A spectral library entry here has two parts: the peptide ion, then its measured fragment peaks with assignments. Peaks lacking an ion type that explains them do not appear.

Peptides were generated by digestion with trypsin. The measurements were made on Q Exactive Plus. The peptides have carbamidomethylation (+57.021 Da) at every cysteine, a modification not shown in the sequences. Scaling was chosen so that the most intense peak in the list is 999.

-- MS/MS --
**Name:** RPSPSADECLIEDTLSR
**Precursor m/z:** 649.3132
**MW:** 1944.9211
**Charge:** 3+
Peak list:
175.119|90 y1
215.139|59 int. TL
243.133|64 int. IE
254.161|107 b2
262.151|132 y2
420.696|114 b8²⁺
476.283|248 y4
500.710|160 b9²⁺
557.251|70 b10²⁺
591.309|447 y5
596.313|116 b6
702.341|110 y6-H2O
711.340|255 b7
720.351|922 y6
833.435|999 y7
840.383|374 b8
946.519|206 y8
972.419|64 a9
1000.414|497 b9
1085.501|150 a10
1106.551|66 y9
1113.497|341 b10
Assignment confidence: 99%

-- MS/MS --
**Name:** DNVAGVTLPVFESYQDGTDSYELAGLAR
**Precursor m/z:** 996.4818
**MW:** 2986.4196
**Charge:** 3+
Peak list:
230.077|999 b2
246.155|386 y2
329.145|606 b3
344.197|203 int. PVF
400.181|317 b4
416.260|766 y4
440.177|171 b5-NH3
457.201|241 b5
473.241|365 int. PVFE
487.298|547 y5
539.243|258 b6-NH3
556.272|325 b6
600.383|369 y6
639.311|243 b7-H2O
657.319|199 b7
729.425|396 y7
752.398|405 b8-H2O
770.401|172 b8
979.517|510 y9
1094.544|534 y10
1100.517|198 y20-H2O²⁺
1109.515|392 y20²⁺
1195.593|172 y11
1252.613|808 y12
1367.639|847 y13
1478.682|250 y14-NH3
1495.701|425 y14
1658.775|202 y15
1745.786|272 y16
1874.818|136 y17
2218.014|166 y20
Assignment confidence: 99%

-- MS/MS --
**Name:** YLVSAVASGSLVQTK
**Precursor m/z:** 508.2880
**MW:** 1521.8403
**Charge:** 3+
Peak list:
129.102|139 y1-H2O
136.076|999 Imm-Y
147.112|99 y1
240.134|221 int. VSA-H2O
248.161|143 y2
249.159|574 a2
258.145|193 int. VSA
277.154|308 b2
358.208|134 b3-H2O
359.191|155 y3-NH3
376.220|284 b3
475.287|443 y4
516.282|149 b5-H2O
534.292|211 b5
588.373|185 y5
633.357|138 b6
675.405|209 y6
732.424|340 y7
819.459|315 y8
872.483|156 y9-H2O
890.489|169 y9
Assignment confidence: 99%

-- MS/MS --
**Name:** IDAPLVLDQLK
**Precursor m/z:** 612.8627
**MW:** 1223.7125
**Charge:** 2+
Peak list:
86.097|999 Imm-L/I
129.102|224 y1-H2O
147.112|115 y1
169.097|80 int. AP
183.148|246 int. PL-CO
201.123|202 a2
211.144|195 int. PL
229.118|763 b2
300.155|178 b3
388.255|95 y3
463.289|587 y8²⁺
503.279|178 y4
616.365|347 y5
715.434|394 y6
828.518|308 y7
925.570|508 y8
996.605|153 y9
1111.625|162 y10
Assignment confidence: 99%